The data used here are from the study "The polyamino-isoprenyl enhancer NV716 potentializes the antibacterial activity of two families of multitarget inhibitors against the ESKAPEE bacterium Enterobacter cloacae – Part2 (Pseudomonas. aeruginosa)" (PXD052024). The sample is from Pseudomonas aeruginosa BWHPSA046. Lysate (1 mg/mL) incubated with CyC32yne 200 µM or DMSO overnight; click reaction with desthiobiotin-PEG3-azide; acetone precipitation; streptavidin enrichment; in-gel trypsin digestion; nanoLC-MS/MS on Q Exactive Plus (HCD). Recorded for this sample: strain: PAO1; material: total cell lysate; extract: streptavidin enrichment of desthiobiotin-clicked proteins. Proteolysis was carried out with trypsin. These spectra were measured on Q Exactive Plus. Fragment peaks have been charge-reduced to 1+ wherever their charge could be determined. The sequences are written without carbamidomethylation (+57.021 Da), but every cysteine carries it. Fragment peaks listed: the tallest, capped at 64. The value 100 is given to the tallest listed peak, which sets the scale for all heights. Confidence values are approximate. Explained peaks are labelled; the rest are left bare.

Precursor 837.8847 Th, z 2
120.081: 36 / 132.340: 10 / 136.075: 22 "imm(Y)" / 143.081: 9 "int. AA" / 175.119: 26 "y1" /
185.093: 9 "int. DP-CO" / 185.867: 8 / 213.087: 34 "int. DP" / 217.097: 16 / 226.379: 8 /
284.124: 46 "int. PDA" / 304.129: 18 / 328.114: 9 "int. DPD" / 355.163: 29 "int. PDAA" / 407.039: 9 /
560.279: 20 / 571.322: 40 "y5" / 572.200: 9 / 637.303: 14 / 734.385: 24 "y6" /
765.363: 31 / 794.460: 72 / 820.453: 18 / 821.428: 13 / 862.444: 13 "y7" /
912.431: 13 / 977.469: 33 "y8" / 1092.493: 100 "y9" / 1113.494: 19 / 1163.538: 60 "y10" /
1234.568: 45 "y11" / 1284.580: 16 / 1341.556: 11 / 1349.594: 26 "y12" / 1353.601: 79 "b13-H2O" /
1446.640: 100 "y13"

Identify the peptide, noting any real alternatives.
1. IDPDAAN(deam)DQYPIGER [very strong, 99%]